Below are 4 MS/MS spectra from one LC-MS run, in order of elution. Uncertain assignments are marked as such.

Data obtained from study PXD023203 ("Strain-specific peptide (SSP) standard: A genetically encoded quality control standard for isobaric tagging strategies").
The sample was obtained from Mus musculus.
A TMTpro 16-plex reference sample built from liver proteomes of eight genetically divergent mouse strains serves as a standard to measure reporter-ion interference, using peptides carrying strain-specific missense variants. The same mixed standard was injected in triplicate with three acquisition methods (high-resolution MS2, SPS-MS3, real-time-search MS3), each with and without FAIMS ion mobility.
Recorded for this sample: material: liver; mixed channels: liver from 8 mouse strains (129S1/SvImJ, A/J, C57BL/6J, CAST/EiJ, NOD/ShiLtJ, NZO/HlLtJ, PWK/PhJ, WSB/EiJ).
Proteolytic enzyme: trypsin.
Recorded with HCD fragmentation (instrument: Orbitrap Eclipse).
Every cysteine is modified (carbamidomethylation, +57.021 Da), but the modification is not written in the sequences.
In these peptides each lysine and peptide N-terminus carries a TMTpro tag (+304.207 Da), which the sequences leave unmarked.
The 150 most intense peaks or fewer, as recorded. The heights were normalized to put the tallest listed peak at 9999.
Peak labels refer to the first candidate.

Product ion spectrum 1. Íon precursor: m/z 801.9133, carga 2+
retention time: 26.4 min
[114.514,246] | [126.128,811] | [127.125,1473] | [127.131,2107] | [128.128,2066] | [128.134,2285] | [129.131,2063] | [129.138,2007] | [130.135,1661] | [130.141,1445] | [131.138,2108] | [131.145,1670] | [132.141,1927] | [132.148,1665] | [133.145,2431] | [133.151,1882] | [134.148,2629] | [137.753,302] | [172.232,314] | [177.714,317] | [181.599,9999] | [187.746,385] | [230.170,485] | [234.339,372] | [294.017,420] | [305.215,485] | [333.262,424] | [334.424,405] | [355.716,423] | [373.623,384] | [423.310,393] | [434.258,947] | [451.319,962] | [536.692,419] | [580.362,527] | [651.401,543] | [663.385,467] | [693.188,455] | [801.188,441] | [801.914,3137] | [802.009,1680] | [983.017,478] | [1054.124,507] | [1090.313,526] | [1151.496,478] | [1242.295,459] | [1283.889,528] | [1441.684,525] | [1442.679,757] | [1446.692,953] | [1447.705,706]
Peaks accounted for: none
Sequences that fit: unidentified

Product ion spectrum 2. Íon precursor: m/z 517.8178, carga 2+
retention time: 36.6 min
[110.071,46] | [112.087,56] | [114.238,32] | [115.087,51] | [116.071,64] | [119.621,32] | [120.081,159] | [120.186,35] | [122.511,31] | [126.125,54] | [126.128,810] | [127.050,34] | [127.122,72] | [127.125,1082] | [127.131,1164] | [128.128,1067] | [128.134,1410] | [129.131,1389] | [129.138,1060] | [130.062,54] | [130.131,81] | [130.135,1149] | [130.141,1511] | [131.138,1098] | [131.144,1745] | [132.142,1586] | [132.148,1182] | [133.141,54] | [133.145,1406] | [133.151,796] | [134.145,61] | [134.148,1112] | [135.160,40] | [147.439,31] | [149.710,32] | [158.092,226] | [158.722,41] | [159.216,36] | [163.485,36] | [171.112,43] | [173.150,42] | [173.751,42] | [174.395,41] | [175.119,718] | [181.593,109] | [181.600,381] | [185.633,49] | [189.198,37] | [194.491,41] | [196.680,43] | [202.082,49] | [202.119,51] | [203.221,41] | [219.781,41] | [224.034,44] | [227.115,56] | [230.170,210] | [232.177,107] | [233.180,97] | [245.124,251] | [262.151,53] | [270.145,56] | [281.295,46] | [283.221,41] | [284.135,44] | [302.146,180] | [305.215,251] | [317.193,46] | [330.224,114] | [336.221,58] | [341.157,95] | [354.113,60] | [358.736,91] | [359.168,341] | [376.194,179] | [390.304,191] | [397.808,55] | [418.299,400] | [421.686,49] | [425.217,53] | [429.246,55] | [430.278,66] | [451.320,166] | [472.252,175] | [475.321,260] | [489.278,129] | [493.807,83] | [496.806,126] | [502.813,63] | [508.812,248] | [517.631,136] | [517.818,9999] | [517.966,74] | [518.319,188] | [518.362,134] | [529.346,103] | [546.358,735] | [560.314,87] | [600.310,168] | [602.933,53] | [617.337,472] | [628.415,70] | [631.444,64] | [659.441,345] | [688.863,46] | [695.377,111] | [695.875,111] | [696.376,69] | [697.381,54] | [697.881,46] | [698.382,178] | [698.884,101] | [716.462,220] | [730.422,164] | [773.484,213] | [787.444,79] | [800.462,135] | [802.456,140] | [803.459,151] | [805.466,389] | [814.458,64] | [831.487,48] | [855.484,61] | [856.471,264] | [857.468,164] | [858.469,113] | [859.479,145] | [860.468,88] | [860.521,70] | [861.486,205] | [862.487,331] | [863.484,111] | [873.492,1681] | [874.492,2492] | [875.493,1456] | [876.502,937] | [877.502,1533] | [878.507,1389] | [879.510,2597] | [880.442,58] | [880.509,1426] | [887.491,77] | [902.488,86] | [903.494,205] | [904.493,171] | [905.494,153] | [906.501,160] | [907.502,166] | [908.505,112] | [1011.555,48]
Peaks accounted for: 517.82 is precursor(2+); 131.14 is tag reporter; 132.14 is tag reporter; 130.14 is tag reporter; 128.13 is tag reporter; 133.15 is tag reporter; 129.13 is tag reporter; 132.15 is tag reporter; 127.13 is tag reporter; 130.14 is tag reporter; 134.15 is tag reporter; 131.14 is tag reporter; 127.13 is tag reporter; 128.13 is tag reporter; 129.14 is tag reporter; 126.13 is tag reporter; 133.15 is tag reporter; 546.36 is b3; 175.12 is y1; 617.34 is y7; 418.30 is b1; 659.44 is b4; 359.17 is y4-17; 475.32 is b2; 305.22 is intact tag; 245.12 is y2-17; 508.81 is precursor-18(2+); 158.09 is y1-17; 716.46 is b5; 773.48 is b6; 390.30 is a1; 518.32 is precursor(2+) 13C; 302.15 is y3-17; 376.19 is y4; 472.25 is y5-17; 600.31 is y7-17; 489.28 is y5; 560.31 is y6; 130.13 is tag reporter; 127.12 is tag reporter; 860.52 is b7; 631.44 is a4; 134.15 is tag reporter; 112.09 is imm(R-17); 133.14 is tag reporter; 126.13 is tag reporter; 262.15 is y2; 202.08 is GGS internal; 135.16 is tag reporter
Sequences that fit:
* LGALGGSR - highly likely
Molecular formula: C38[13C]7H80N12[15N]2O13; Error: +0.5 ppm; Order not shown by the fragments: none

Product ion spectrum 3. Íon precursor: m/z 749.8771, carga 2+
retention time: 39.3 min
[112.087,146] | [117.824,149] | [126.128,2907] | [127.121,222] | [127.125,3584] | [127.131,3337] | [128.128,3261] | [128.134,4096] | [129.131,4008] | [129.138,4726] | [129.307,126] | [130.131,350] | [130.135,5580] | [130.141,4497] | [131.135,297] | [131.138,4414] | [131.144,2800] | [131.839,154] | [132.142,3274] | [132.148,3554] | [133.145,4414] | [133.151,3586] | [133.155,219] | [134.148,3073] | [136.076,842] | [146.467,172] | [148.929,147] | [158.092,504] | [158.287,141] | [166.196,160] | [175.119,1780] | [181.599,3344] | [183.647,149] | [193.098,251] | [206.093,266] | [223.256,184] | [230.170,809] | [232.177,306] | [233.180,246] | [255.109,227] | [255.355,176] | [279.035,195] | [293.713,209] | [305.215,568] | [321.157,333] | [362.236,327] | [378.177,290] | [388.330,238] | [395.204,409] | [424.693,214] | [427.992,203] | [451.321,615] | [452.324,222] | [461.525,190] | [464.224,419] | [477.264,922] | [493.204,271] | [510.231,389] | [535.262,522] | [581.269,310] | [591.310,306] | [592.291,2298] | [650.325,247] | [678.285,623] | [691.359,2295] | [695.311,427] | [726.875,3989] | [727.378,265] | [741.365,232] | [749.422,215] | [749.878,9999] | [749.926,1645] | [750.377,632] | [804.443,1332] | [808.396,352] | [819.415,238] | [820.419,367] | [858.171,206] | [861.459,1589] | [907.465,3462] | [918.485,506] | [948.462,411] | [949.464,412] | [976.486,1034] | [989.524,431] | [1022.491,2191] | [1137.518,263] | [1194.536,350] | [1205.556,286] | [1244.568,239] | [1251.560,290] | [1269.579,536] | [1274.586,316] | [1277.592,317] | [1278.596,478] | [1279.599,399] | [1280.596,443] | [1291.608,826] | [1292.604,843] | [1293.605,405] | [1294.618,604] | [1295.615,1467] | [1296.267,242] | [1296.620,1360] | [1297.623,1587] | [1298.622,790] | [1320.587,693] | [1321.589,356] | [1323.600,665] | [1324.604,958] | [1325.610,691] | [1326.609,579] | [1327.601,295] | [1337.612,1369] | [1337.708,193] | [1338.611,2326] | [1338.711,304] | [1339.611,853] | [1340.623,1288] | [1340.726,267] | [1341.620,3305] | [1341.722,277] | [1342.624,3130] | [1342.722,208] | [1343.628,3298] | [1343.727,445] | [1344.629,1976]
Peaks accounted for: none
Sequences that fit: none found

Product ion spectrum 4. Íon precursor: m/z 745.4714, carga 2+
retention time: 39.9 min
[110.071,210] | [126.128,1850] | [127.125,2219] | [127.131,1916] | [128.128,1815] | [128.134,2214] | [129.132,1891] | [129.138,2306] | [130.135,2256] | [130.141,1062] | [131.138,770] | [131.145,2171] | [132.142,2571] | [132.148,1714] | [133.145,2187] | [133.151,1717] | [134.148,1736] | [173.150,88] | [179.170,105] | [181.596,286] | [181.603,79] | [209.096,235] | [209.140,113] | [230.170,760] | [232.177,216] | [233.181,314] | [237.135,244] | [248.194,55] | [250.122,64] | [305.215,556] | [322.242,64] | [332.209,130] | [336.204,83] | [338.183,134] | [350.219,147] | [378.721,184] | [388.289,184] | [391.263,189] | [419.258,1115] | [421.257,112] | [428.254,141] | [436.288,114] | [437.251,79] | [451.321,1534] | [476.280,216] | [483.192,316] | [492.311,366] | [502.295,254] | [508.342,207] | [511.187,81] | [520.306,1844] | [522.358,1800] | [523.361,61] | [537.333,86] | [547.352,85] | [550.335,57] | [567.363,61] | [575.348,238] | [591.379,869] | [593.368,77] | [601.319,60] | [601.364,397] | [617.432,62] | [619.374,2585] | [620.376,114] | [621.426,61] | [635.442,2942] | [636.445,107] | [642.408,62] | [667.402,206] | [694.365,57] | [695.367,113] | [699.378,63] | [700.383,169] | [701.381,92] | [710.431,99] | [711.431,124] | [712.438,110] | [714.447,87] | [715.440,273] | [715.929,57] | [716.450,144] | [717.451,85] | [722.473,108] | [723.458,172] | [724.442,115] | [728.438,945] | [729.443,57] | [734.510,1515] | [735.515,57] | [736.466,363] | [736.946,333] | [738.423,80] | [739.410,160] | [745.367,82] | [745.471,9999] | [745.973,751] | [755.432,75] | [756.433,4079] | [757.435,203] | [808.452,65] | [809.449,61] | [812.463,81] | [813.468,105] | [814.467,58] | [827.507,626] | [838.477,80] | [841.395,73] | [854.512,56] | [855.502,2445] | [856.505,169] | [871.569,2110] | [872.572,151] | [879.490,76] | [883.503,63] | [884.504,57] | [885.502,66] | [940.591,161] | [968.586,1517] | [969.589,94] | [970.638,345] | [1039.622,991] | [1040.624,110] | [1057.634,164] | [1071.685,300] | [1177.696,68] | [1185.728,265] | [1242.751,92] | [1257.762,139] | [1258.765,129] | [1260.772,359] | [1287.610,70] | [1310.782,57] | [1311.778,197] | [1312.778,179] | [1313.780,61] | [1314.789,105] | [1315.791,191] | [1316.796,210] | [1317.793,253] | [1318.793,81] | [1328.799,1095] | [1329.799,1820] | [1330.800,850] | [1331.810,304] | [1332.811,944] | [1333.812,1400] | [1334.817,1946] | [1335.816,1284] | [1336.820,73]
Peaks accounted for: 745.47 is precursor(2+); 756.43 is b4; 635.44 is y3; 619.37 is b3; 132.14 is tag reporter; 855.50 is b5; 129.14 is tag reporter; 130.14 is tag reporter; 127.13 is tag reporter; 128.13 is tag reporter; 133.15 is tag reporter; 131.15 is tag reporter; 871.57 is y5; 127.13 is tag reporter; 129.13 is tag reporter; 126.13 is tag reporter; 520.31 is b2; 128.13 is tag reporter; 522.36 is y2; 134.15 is tag reporter; 133.15 is tag reporter; 132.15 is tag reporter; 451.32 is y1; 968.59 is b6; 734.51 is y4; 419.26 is b1; 130.14 is tag reporter; 1039.62 is b7; 728.44 is a4; 591.38 is a3; 131.14 is tag reporter; 745.97 is precursor(2+) 13C; 827.51 is a5; 305.22 is intact tag; 601.36 is b3-18; 492.31 is a2; 736.47 is precursor-18(2+); 970.64 is y6; 1071.69 is y7; 502.30 is b2-18; 237.14 is VH internal; 476.28 is b6-17(2+); 110.07 is imm(H); 757.44 is b4 13C; 391.26 is a1; 378.72 is b4(2+); 856.51 is b5 13C; 940.59 is a6; 739.41 is b4-17; 872.57 is y5 13C; 350.22 is HVL internal; 428.25 is b5(2+); 338.18 is TVH internal; 620.38 is b3 13C; 436.29 is y5(2+); 209.14 is VH-28 internal; 421.26 is HVLA internal; 1040.62 is b7 13C; 636.45 is y3 13C; 969.59 is b6 13C; 336.20 is VHV internal; 738.42 is b4-18; 838.48 is b5-17; 437.25 is TVHV internal; 617.43 is y3-18; 523.36 is y2 13C; 735.52 is y4 13C; 729.44 is a4 13C
Sequences that fit:
* NTVHVLAK - almost certain
Molecular formula: C55[13C]14H118N14[15N]4O17; Error: +0.6 ppm; Order not shown by the fragments: none